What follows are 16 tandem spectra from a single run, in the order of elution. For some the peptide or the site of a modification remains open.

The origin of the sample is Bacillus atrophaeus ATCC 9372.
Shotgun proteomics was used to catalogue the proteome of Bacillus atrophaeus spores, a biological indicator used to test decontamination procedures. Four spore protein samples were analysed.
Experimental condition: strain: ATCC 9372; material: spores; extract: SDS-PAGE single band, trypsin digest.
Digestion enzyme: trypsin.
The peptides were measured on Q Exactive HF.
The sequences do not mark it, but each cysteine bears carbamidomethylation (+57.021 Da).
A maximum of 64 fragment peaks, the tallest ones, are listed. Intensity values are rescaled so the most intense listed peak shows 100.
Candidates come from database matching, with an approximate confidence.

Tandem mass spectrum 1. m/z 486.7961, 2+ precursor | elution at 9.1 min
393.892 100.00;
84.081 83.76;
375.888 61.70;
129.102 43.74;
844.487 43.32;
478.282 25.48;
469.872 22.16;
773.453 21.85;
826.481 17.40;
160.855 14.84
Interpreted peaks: 773.45 y6+; 844.49 y7+; 826.48 b7+; 129.10 y1-H2O+; 478.28 precursor-NH3++; 84.08 Imm-K-NH3
Matches:
- KAVLREEK (90%)
Mods: none
Calculated mass: 971.5764 Da
Matched intensity: 54%
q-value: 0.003
Measured neutral mass: 971.578 Da
Residues the ladder does not order: V3-E7

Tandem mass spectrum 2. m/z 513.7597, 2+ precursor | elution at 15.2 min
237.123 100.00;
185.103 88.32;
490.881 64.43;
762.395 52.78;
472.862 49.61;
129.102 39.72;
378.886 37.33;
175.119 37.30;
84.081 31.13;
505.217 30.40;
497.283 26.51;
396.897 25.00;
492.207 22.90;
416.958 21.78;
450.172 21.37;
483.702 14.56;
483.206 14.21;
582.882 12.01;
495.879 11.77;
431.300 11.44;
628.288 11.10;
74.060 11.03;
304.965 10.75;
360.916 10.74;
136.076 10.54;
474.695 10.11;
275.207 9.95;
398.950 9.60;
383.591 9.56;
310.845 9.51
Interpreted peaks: 275.21 y2+; 431.30 y4+; 762.40 y7+; 129.10 y1-H2O+; 74.06 a1+; 237.12 a2+; 84.08 Imm-K-NH3; 136.08 Imm-Y
Matches:
- TYDTDGVKK (90%)
Mods: none
Calculated mass: 1025.5029 Da
Matched intensity: 33%
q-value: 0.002
Measured neutral mass: 1025.505 Da
Residues the ladder does not order: T1-Y2, D3-D5, G6-V7

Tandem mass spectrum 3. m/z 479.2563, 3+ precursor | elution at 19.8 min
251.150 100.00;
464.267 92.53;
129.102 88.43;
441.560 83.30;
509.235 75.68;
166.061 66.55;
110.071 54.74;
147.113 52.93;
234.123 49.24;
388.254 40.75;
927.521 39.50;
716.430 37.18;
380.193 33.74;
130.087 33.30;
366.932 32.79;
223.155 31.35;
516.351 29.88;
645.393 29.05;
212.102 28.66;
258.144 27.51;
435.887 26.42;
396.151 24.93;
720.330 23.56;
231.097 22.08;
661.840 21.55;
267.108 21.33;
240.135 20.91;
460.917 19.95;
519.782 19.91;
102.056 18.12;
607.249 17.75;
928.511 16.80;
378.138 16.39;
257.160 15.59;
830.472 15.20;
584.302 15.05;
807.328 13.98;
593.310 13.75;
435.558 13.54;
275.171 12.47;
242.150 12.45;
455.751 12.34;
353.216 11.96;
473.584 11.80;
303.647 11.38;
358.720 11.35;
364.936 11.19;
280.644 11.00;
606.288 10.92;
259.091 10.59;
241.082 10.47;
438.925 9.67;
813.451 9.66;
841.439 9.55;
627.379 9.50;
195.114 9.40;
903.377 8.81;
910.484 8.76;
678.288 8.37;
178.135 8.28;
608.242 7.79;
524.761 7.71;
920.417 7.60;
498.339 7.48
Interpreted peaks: 147.11 y1+; 275.17 y2+; 388.25 y3+; 516.35 y4+; 645.39 y5+; 716.43 y6+; 358.72 y6++; 830.47 y7+; 927.52 y8+; 464.27 y8++; 593.31 y10++; 661.84 y11++; 441.56 y11+++; 251.15 b2+; 380.19 b3+; 509.24 b4+; 606.29 b5+; 303.65 b5++; 720.33 b6+; 920.42 b8+; 524.76 b9++; 129.10 y1-H2O+; 130.09 y1-NH3+; 257.16 y2-H2O+; 258.14 y2-NH3+; 498.34 y4-H2O+; 627.38 y5-H2O+; 813.45 y7-NH3+; 455.75 y8-NH3++; 519.78 y9-H2O++; 584.30 y10-H2O++; 903.38 b8-NH3+; 223.16 a2+; 473.58 precursor-NH3+++; 212.10 int. PN; 231.10 int. EE-CO; 241.08 int. EE-H2O; 242.15 int. LQ; 259.09 int. EE; 267.11 int. HE; 378.14 int. HEE-H2O; 396.15 int. HEE; 102.06 Imm-E; 110.07 Imm-H
Matches:
- IHEEPNAEKLQK (99%)
Mods: none
Calculated mass: 1434.7467 Da
Matched intensity: 77%
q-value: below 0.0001
Measured neutral mass: 1434.747 Da
Residues the ladder does not order: none

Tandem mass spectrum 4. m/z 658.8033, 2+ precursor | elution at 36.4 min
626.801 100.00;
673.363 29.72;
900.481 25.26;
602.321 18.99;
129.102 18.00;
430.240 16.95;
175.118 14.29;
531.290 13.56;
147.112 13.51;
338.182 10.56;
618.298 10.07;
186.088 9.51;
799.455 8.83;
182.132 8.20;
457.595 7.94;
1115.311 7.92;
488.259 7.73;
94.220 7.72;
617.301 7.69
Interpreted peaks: 147.11 y1+; 488.26 b4+; 617.30 b5+; 129.10 y1-H2O+; 626.80 precursor-CH4SO++
Matches:
- RMVTEFGM[+15.9949]SDK (85%)
Mods: oxidation on M8
Calculated mass: 1315.5901 Da
Matched intensity: 44%
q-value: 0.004
Measured neutral mass: 1315.592 Da
Residues the ladder does not order: R1-T4, F6-D10

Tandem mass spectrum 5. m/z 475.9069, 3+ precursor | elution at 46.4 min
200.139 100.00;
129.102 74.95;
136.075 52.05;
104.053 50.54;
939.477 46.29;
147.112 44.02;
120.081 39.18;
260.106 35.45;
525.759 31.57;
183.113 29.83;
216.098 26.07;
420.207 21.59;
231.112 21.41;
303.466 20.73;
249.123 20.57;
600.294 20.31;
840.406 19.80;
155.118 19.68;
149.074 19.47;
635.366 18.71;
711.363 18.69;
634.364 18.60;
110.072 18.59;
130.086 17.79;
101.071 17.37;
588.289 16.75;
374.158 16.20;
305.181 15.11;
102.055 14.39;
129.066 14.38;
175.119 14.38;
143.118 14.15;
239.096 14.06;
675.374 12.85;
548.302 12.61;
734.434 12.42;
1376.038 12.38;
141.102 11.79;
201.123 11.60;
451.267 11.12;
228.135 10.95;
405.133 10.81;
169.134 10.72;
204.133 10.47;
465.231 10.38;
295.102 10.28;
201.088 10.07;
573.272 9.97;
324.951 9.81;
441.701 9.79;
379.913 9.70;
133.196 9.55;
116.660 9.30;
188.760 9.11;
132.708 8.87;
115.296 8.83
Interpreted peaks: 147.11 y1+; 305.18 y3+; 420.21 y4+; 548.30 y5+; 711.36 y6+; 840.41 y7+; 939.48 y8+; 228.14 b2+; 129.10 y1-H2O+; 130.09 y1-NH3+; 525.76 y9-NH3++; 200.14 a2+; 101.07 Imm-Q; 102.06 Imm-E; 104.05 Imm-M; 136.08 Imm-Y
Matches:
- NIMQVEYKDGTK (99%)
Mods: none
Calculated mass: 1424.6970 Da
Matched intensity: 47%
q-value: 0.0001
Measured neutral mass: 1424.699 Da
Residues the ladder does not order: N1-I2, M3-Q4, G10-T11

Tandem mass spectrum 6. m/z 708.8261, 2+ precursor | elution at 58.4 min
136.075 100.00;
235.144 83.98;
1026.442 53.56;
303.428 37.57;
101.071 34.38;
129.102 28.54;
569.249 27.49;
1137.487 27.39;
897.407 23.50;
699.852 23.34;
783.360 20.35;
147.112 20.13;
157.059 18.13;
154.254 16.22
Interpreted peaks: 147.11 y1+; 783.36 y6+; 897.41 y7+; 1026.44 y8+; 129.10 y1-H2O+; 1137.49 y9-NH3+; 569.25 y9-NH3++; 235.14 a2+; 101.07 Imm-Q; 136.08 Imm-Y
Matches:
- VYQENGWTYEK (90%)
Mods: none
Calculated mass: 1415.6357 Da
Matched intensity: 81%
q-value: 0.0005
Measured neutral mass: 1415.638 Da
Residues the ladder does not order: V1-Q3, G6-E10

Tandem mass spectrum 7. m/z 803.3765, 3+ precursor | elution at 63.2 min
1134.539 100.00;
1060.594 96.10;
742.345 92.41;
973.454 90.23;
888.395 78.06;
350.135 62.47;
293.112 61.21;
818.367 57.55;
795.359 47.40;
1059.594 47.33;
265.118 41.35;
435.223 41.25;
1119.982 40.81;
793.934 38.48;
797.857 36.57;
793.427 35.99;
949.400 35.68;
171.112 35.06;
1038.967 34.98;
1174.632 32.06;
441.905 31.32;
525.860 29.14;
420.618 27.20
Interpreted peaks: 1134.54 y10+; 742.35 y13++; 888.40 y15++; 973.45 y17++; 171.11 b2+; 797.86 y14-H2O++; 350.14 int. YEG
Matches:
- AVYEGIYEPDHPQADESGFRK (90%)
Mods: none
Calculated mass: 2407.1081 Da
Matched intensity: 41%
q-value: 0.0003
Measured neutral mass: 2407.108 Da
Residues the ladder does not order: A1-V2, Y3-E4, G5-I6, Y7-E8, P9-H11, P12-K21

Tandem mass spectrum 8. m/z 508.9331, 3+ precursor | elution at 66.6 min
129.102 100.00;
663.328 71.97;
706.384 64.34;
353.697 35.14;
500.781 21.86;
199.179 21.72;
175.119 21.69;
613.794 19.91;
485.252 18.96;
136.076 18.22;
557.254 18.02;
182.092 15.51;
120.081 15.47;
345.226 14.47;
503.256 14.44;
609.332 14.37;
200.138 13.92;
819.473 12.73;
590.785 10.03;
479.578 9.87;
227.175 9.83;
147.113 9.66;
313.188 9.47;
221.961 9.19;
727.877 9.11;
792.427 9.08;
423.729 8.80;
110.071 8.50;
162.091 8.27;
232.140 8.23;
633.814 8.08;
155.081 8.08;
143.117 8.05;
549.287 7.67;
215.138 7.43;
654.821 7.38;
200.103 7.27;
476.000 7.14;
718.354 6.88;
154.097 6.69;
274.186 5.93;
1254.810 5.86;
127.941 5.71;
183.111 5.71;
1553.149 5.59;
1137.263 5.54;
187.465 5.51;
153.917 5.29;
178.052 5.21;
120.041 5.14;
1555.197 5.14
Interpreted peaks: 175.12 y1+; 345.23 y3+; 663.33 y13++; 200.14 b2+; 590.79 b12++; 654.82 y13-NH3++; 183.11 b2-NH3+; 503.26 precursor-NH3+++; 200.10 int. AAG; 136.08 Imm-Y
Matches:
- KAAGAATTVYMDVAR (60%)
Measured neutral mass: 1523.777 Da

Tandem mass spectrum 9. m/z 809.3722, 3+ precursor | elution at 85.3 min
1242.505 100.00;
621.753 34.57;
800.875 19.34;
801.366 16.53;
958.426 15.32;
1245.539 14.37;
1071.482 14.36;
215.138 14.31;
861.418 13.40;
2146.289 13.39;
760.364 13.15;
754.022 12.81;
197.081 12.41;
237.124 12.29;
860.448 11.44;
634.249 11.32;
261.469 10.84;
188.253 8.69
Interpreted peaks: 1242.51 y11+; 621.75 y11++; 958.43 b9+; 215.14 a2+
Matches:
- IEQAGADCLLIPGDVGDEEHCK (60%)
Measured neutral mass: 2425.095 Da

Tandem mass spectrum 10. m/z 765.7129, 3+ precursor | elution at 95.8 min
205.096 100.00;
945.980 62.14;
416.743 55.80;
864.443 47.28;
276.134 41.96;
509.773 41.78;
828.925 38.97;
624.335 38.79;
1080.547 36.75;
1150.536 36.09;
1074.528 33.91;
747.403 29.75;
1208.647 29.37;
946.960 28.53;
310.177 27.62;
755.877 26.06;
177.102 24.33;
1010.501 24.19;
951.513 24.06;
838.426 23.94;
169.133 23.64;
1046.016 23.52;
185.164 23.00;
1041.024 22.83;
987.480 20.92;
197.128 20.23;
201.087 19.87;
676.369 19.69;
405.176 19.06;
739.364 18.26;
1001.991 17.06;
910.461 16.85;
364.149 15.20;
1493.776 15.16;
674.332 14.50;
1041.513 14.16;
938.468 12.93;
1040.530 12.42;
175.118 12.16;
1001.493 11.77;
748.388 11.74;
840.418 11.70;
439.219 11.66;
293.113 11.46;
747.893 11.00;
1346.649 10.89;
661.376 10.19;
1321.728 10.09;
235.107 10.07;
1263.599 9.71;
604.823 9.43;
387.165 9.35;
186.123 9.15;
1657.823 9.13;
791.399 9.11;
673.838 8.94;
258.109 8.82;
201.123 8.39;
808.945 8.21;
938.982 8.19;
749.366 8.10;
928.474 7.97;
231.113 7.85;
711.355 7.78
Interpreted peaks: 310.18 y2+; 439.22 y3+; 624.34 y5+; 739.36 y6+; 838.43 y7+; 951.51 y8+; 1080.55 y9+; 1208.65 y10+; 604.82 y10++; 1321.73 y11+; 661.38 y11++; 1493.78 y13+; 747.40 y13++; 828.93 y14++; 864.44 y15++; 945.98 y16++; 1010.50 y17++; 1046.02 y18++; 1074.53 y19++; 205.10 b2+; 276.13 b3+; 405.18 b4+; 1001.49 y17-H2O++; 1001.99 y17-NH3++; 387.17 b4-H2O+; 177.10 a2+; 186.12 int. GK; 201.09 int. AE; 235.11 int. YA; 258.11 int. GAE; 293.11 int. EY; 364.15 int. AEY
Matches:
- FGAEYAYGDIKEIVDGKEYK (99%)
Mods: none
Calculated mass: 2294.1107 Da
Matched intensity: 60%
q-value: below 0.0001
Measured neutral mass: 2294.117 Da
Residues the ladder does not order: G8-D9, G16-K17, Y19-K20

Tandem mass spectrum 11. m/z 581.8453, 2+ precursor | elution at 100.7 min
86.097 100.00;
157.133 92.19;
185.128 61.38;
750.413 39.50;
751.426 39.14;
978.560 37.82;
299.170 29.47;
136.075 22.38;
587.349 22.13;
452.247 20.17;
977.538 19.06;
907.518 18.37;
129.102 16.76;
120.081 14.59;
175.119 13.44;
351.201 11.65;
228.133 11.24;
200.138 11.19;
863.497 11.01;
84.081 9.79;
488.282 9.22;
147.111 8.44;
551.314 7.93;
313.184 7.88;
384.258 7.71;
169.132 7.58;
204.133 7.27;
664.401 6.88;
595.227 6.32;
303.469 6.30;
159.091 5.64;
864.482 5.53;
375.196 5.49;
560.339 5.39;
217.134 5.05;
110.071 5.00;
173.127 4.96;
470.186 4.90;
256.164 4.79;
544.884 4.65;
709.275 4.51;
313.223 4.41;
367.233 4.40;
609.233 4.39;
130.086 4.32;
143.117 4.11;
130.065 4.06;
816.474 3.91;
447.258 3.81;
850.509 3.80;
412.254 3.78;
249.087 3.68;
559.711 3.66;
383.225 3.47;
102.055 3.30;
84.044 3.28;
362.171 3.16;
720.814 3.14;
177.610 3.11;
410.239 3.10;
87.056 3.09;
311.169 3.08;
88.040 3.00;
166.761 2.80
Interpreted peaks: 147.11 y1+; 204.13 y2+; 351.20 y3+; 452.25 y4+; 551.31 y5+; 664.40 y6+; 751.43 y7+; 850.51 y8+; 907.52 y9+; 978.56 y10+; 185.13 b2+; 256.16 b3+; 313.18 b4+; 412.25 b5+; 129.10 y1-H2O+; 130.09 y1-NH3+; 157.13 a2+; 384.26 a5+; 228.13 int. AGV; 84.08 Imm-K-NH3; 86.10 Imm-L/I; 120.08 Imm-F
Matches:
- ALAGVSLVTFGK (99%)
Mods: none
Calculated mass: 1161.6758 Da
Matched intensity: 61%
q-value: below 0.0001
Measured neutral mass: 1161.676 Da
Residues the ladder does not order: A1-L2

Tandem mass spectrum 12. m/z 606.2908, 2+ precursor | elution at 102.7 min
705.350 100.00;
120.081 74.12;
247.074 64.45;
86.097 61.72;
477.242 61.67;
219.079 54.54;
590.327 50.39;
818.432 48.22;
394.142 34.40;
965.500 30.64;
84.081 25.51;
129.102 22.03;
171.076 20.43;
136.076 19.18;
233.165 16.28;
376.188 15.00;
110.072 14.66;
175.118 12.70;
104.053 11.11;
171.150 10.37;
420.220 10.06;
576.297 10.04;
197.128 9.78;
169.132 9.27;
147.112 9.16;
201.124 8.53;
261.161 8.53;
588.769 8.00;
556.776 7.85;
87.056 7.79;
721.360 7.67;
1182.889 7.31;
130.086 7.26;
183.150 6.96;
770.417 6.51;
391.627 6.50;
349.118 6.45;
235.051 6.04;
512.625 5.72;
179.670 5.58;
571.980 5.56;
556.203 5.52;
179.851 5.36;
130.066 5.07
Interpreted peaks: 175.12 y1+; 420.22 y4+; 477.24 y5+; 590.33 y6+; 705.35 y7+; 818.43 y8+; 965.50 y9+; 247.07 b2+; 394.14 b3+; 219.08 a2+; 233.17 int. FI-CO; 261.16 int. FI; 376.19 int. FID; 86.10 Imm-L/I; 104.05 Imm-M; 120.08 Imm-F
Matches:
- DMFIDIGASSR (99%)
Mods: none
Calculated mass: 1210.5652 Da
Matched intensity: 71%
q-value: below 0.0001
Measured neutral mass: 1210.567 Da
Residues the ladder does not order: D1-M2, A8-S10

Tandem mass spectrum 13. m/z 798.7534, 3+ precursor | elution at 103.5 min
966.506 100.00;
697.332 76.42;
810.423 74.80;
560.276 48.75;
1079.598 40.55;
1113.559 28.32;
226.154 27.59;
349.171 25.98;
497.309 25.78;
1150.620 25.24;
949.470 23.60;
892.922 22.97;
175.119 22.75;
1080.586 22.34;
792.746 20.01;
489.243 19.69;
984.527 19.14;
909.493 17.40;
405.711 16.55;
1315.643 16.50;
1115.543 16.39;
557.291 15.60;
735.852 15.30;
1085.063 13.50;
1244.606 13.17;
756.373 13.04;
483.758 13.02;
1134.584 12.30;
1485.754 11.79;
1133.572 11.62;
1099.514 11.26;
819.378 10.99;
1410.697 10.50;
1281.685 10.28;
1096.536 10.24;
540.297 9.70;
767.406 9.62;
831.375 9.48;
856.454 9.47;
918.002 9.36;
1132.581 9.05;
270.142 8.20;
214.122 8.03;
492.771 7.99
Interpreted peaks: 175.12 y1+; 489.24 y4+; 560.28 y5+; 697.33 y6+; 349.17 y6++; 810.42 y7+; 405.71 y7++; 909.49 y8+; 966.51 y9+; 483.76 y9++; 1079.60 y10+; 540.30 y10++; 1150.62 y11+; 1281.69 y12+; 1410.70 y13+; 892.92 y17++; 949.47 y18++; 1085.06 y21++; 1133.57 y22++; 226.15 b2+; 497.31 b5+; 984.53 b10+; 492.77 b10++; 1113.56 b11+; 557.29 b11++; 1244.61 b12+; 1315.64 b13+; 1485.75 b15+; 918.00 b18++; 1096.54 b11-NH3+; 792.75 precursor-H2O+++; 270.14 int. PTA
Matches:
- KPTAVLSATDEMALGVIHAAQDR (99%)
Mods: none
Calculated mass: 2393.2373 Da
Matched intensity: 84%
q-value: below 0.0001
Measured neutral mass: 2393.238 Da
Residues the ladder does not order: T3-V5, S7-D10, A20-D22

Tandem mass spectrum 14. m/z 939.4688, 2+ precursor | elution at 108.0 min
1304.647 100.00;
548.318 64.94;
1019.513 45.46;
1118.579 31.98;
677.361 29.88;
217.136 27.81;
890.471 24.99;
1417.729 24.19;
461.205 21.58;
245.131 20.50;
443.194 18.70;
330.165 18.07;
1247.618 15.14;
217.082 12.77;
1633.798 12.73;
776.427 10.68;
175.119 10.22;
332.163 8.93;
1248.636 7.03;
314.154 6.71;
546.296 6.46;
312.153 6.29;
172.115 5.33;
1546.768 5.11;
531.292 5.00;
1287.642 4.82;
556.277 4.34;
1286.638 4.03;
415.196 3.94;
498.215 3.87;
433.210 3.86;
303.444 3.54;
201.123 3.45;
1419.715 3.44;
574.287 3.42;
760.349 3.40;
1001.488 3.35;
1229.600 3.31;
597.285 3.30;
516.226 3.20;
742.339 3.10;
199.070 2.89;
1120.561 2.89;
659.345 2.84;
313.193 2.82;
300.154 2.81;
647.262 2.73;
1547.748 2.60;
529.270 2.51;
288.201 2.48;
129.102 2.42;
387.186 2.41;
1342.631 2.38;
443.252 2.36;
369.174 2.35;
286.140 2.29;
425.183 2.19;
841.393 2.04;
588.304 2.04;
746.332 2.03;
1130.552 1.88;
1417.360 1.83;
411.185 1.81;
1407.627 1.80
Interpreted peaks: 175.12 y1+; 288.20 y2+; 548.32 y4+; 677.36 y5+; 776.43 y6+; 890.47 y7+; 1019.51 y8+; 1118.58 y9+; 1247.62 y10+; 1304.65 y11+; 1417.73 y12+; 1546.77 y13+; 1633.80 y14+; 245.13 b2+; 332.16 b3+; 461.21 b4+; 574.29 b5+; 760.35 b7+; 531.29 y4-NH3+; 659.35 y5-H2O+; 1286.64 y11-H2O+; 314.15 b3-H2O+; 443.19 b4-H2O+; 556.28 b5-H2O+; 742.34 b7-H2O+; 217.14 a2+; 433.21 a4+; 546.30 a5+; 199.07 int. SE-H2O; 201.12 int. LS; 217.08 int. SE; 286.14 int. GEV; 300.15 int. EIG; 312.15 int. LSE-H2O; 330.17 int. LSE; 387.19 int. SEIG; 443.25 int. LSEI; 1287.64 y11-H2O+ isotope
Matches:
- MLSEIGEVENVEPYIR (99%)
Mods: none
Calculated mass: 1876.9241 Da
Matched intensity: 88%
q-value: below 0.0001
Measured neutral mass: 1876.923 Da
Residues the ladder does not order: M1-L2, P13-Y14

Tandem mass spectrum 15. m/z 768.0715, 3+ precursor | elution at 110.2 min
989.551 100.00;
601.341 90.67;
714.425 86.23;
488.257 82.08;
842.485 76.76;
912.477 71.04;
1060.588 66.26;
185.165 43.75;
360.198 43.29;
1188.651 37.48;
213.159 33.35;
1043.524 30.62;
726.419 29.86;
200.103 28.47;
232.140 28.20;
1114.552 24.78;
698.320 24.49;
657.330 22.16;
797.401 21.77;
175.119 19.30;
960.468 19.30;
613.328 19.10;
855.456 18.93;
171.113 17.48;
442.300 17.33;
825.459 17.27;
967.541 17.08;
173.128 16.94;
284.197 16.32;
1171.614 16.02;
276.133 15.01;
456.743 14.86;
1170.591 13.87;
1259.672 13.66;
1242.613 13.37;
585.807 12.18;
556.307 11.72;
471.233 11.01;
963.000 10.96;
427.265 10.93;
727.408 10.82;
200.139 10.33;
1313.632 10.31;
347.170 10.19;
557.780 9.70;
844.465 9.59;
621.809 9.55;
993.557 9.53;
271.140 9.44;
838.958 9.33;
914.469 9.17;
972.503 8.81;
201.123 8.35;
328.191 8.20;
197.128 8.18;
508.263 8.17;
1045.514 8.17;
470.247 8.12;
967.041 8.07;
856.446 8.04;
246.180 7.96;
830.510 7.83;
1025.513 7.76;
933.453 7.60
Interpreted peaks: 175.12 y1+; 232.14 y2+; 360.20 y3+; 488.26 y4+; 601.34 y5+; 714.43 y6+; 842.49 y7+; 989.55 y8+; 1060.59 y9+; 1188.65 y10+; 1259.67 y11+; 200.10 b3+; 427.27 b5+; 556.31 b6+; 613.33 b7+; 726.42 b8+; 855.46 b9+; 912.48 b10+; 456.74 b10++; 1043.52 b11+; 1114.55 b12+; 557.78 b12++; 1242.61 b13+; 621.81 b13++; 657.33 b14++; 470.25 y4-H2O+; 471.23 y4-NH3+; 825.46 y7-NH3+; 1171.61 y10-NH3+; 1025.51 b11-H2O+; 963.00 b19-H2O++; 171.11 int. GI; 200.14 int. AK; 271.14 int. AQA; 276.13 int. FQ; 347.17 int. QAF
Matches:
- AGAKVEGIEGMAQAFQLIQQGR (99%)
Mods: none
Calculated mass: 2301.1899 Da
Matched intensity: 74%
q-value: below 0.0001
Measured neutral mass: 2301.193 Da
Residues the ladder does not order: A1-A3, K4-V5

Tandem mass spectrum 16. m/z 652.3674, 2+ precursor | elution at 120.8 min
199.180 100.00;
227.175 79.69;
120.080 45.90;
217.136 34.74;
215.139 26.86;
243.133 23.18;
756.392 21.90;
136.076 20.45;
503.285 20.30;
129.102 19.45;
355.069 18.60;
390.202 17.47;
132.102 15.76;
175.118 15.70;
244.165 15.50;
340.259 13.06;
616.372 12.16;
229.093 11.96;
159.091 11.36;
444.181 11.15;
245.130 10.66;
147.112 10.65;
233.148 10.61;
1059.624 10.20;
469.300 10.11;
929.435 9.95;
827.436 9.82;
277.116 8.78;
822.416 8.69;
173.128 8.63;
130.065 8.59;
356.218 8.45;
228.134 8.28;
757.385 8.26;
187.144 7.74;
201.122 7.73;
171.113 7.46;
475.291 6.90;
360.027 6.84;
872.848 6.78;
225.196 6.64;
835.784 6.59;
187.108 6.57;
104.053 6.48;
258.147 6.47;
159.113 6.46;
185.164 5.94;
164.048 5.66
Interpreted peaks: 132.10 y1+; 233.15 y2+; 227.18 b2+; 340.26 b3+; 469.30 b4+; 616.37 b5+; 215.14 y2-H2O+; 199.18 a2+; 228.13 int. IN; 229.09 int. NN; 243.13 int. LE; 277.12 int. EF; 356.22 int. ILE; 390.20 int. LEF; 444.18 int. NNNT; 503.29 int. ILEF; 120.08 Imm-F
Matches:
- LILEFINNNTL (99%)
Mods: none
Calculated mass: 1302.7184 Da
Matched intensity: 56%
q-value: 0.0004
Measured neutral mass: 1302.720 Da
Residues the ladder does not order: I6-N9